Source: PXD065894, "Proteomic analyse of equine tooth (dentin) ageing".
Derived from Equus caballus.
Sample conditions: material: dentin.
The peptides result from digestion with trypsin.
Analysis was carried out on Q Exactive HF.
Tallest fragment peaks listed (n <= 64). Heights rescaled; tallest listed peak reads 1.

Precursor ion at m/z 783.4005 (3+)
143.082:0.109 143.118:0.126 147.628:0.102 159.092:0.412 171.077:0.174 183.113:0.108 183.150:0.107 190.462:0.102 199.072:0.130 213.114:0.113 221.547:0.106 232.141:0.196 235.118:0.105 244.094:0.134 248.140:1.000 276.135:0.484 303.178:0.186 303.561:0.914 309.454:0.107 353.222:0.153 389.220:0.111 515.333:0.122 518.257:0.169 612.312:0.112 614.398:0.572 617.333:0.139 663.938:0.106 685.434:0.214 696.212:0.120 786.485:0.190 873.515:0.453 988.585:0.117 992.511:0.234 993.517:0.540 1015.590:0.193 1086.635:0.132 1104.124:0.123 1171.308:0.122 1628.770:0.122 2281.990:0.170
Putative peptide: [Carbamidomethyl]-AFLEVNEEGSEAAASTAVVIAGR
Probability correct: 70%
Other possibilities: none
Neutral mass: 2347.180 Da
Labelled peaks: 143.082 -> internal-AA, 232.141 -> y2, 244.094 -> internal-NE, 248.140 -> a2, 276.135 -> b2, 303.178 -> y3, 389.220 -> b3, 515.333 -> y5, 518.257 -> b4, 614.398 -> y6, 617.333 -> b5, 685.434 -> y7, 786.485 -> y8, 873.515 -> y9, 1015.590 -> y11, 1086.635 -> y12